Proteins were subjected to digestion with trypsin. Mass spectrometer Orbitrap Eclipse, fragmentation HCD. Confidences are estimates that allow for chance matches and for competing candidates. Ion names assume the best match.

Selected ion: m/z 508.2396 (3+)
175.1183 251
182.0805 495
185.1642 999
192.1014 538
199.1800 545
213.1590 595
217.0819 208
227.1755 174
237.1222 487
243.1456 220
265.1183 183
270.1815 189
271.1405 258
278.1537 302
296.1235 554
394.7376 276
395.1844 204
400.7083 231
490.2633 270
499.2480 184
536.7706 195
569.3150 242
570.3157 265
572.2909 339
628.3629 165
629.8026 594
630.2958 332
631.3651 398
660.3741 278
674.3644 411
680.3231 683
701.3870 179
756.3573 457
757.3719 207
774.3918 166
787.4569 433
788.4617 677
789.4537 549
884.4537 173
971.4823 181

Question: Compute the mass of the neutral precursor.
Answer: Subtract 1.00728 from the m/z and multiply the result by 3: 1521.697 Da.

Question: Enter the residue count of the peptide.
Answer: 13 residues in total.

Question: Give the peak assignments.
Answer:
278.1537	y2
756.3573	y6
884.4537	y7
971.4823	y8
536.7706	y9++
572.2909	y10++
629.8026	y11++
680.3231	y12++
265.1183	b2
237.1222	a2

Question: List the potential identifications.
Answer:
  YTDATSKYESVMK, 99%

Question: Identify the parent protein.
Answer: DnaJ homolog subfamily C member 3 (Dnajc3, A0A8C2MIN1), residues 284 to 296 (shared; other genes: 1).